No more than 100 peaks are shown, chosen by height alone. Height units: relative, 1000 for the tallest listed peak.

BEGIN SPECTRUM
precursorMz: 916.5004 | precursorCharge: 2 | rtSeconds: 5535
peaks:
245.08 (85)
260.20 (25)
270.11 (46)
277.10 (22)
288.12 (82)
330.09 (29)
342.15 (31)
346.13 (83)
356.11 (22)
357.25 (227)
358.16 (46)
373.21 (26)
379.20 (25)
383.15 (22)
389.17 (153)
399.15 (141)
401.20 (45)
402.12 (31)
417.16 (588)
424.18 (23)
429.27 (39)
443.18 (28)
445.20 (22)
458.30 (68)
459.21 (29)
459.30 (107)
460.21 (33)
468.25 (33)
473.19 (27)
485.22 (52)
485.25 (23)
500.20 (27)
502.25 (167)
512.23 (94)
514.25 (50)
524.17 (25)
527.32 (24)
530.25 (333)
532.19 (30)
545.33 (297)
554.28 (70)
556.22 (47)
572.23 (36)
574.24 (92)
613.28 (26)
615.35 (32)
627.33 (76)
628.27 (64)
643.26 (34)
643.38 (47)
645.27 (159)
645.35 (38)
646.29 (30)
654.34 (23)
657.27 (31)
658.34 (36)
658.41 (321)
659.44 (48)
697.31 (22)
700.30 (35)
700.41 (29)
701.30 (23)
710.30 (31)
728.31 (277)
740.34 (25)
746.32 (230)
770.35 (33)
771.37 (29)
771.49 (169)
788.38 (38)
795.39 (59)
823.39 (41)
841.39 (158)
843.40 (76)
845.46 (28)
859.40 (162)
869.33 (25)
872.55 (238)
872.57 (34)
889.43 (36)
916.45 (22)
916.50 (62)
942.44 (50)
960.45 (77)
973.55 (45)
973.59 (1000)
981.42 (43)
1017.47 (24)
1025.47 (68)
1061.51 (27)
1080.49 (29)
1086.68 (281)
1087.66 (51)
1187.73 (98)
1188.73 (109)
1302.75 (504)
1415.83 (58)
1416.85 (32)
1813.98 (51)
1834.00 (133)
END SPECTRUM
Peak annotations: internal DE 245.08; y2 260.20; b3-18 270.11; b3 288.12; internal TDE 346.13; y3 357.25; internal DEI 358.16; a4 389.17; b4-18 399.15; b4 417.16; internal ITTI 429.27; y4 458.30; internal TDEI 459.21; a5 502.25; b5-18 512.23; y5-18 527.32; b5 530.25; y5 545.33; b6 645.27; y6 658.41; b7-18 728.31; b7 746.32; y7 771.49; b8-18 841.39; b8 859.40; y8 872.55; p^2+ 916.50; b9-18 942.44; b9 960.45; y9 973.59; b10 1061.51; y10 1086.68; y11 1187.73; y11 iso1 1188.73; y12 1302.75; y13 1415.83
Putative peptide: ATDEIDTITTILSTPLK
P(correct): 0.99
Other candidates: nothing close
Chemical formula: C80H138N18O30
Calculated monoisotopic mass: 1830.9826 Da
Share of listed intensity explained: 72%
Observed mass: 1830.986 Da

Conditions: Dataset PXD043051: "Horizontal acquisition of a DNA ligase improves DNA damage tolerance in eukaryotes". The sample was taken from Adineta vaga. The sample: material: whole animal soluble protein extract. Enzymatic digestion was performed using trypsin. Mass spectrometer used: timsTOF Pro.